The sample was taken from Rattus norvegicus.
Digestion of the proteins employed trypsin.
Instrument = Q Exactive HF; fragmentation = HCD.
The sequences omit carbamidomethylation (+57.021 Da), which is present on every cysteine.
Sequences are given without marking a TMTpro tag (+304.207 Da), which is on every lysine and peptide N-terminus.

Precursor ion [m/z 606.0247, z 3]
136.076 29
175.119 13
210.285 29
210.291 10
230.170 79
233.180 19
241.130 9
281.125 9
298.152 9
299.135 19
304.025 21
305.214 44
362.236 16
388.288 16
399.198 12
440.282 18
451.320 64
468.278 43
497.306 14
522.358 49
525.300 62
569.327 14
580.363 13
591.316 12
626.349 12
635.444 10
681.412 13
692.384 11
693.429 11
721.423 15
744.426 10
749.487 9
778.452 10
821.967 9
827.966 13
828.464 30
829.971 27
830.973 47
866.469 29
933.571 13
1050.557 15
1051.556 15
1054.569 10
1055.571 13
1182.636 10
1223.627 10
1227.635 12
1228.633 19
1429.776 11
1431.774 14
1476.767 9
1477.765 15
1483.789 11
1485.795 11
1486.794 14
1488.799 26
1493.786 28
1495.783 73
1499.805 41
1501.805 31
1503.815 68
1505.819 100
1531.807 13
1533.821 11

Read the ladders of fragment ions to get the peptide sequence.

Given a precursor m/z of 606.0247 and a charge of 3+, the neutral mass equals 1815.052 Da.

y series | from C-terminus | start H2O + H+ (19.018):
y1 451.320: +432.302 = K(+304.21)
y2 522.358: +71.038 = A
y3 635.444: +113.086 = L/I
y4 749.487: +114.043 = N
y6 933.571: +184.084 = possibly P + S (order not shown)
The gap from the last y ion to the whole peptide (MH+) is 882.49, which corresponds to a gap that this step does not resolve

The b series is read from the N-terminus and starts from a proton (1.007):
b1 468.278: +467.271 = Y with the terminal +304.21
b2 569.327: +101.049 = T
b3 626.349: +57.022 = G

b 626.349 plus y 933.571 differs from the neutral mass plus two protons by 257.15 = possibly R + T (order not shown)

Sequence with mass gaps: YTG[257.15][184.084]NLAK. Leu and Ile weigh the same, so both are written L.

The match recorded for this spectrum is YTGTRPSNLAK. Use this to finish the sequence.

257.15: TR, 257.149 by calculation
184.084: PS, 184.085 by calculation
Total: 1815.050 Da calculated, 1815.052 Da from the precursor.

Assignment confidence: very high
Annotated peaks: y1 = 451.32, y2 = 522.36, y3 = 635.44, y4 = 749.49, y6 = 933.57, b1 = 468.28, b2 = 569.33, b3 = 626.35, b8^2+ = 591.32, b5-17 = 866.47, b7-17 = 1050.56, a1 = 440.28, PSN-18 internal = 281.13, PSN internal = 299.14, immonium Y = 136.08, tag ion = 305.21, b7-17 13C = 1051.56